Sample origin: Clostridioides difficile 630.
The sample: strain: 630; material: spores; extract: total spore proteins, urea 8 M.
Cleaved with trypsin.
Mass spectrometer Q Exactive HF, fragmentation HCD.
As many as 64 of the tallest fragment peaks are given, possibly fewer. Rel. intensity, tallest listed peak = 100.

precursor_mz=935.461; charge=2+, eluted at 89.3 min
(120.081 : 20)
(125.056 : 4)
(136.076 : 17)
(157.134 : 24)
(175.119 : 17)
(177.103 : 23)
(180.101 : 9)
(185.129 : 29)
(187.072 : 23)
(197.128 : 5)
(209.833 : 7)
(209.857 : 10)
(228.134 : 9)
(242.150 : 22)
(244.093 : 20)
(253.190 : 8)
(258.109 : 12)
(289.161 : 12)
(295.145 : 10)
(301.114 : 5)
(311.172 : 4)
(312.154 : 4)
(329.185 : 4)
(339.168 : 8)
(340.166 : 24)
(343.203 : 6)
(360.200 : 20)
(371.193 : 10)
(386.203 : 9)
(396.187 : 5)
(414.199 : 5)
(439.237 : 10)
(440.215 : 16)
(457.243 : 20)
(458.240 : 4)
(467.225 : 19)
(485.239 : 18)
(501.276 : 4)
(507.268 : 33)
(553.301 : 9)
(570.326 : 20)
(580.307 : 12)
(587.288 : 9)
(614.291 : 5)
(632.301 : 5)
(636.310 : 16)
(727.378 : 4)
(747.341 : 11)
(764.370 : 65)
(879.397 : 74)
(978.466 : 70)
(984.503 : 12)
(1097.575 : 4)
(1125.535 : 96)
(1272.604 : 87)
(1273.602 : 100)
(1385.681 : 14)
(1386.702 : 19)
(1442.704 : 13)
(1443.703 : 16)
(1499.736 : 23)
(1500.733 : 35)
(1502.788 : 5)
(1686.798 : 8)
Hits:
  LAGEGGLFFVDQEFANR: 99%
Modified residues: none; Bond coverage: 15 of 16; Protein: Ferritin (ftnA, Q185Y2); Position in protein: 143-159; Species: Clostridioides difficile; Precursor neutral mass: 1868.907 Da
Fragment annotation:
1273.602,y10 isotope
1125.535,y9
1272.604,y10
879.397,y7
978.466,y8
764.370,y6
1500.733,y13 isotope
507.268,y4
185.129,b2
157.134,a2
1499.736,y13
187.072,internal GE
242.150,b3
360.200,y3
457.243,a6
244.093,internal DQ
120.081,immonium F
467.225,b6-H2O
485.239,b6
175.119,y1
1443.703,y12 isotope
636.310,y5
1385.681,y11
1442.704,y12
258.109,internal QE
289.161,y2
580.307,b7-H2O
747.341,y6-NH3
295.145,internal FF
371.193,b4
228.134,internal GGL
301.114,internal GEGG
727.378,b8-H2O